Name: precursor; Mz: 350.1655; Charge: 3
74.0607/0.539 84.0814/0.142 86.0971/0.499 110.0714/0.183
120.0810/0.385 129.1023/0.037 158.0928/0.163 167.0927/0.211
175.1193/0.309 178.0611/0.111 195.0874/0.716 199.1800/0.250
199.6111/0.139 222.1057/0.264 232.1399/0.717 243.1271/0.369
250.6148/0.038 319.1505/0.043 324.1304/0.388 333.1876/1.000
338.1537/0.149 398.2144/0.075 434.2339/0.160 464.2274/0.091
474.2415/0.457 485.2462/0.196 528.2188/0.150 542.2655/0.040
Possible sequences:
* GHEFGSTTGR, probability 0.99
Monoisotopic mass: 1047.4734 Da | Bond coverage: 7 of 9 | Source protein: Adenylosuccinate synthetase (purA, Q88DD8) | Position in protein: 295-304 | Species: Pseudomonas putida
Marked peaks:
74.0607  immonium T
110.0714  immonium H
120.0810  immonium F
158.0928  y1-NH3
167.0927  a2
175.1193  y1
195.0874  b2
232.1399  y2
324.1304  b3
333.1876  y3
434.2339  y4
528.2188  b5

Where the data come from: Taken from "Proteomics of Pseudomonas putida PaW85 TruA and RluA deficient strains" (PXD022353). Sample organism: Pseudomonas putida KT2440. Sample conditions: strain: PaW85 (KT2440 isogenic); material: whole cells; genotype: wild type; medium: M9 glucose + casamino acids; time: mid-log phase. The sample was digested using trypsin. What were the spectra measured on? LTQ Orbitrap XL.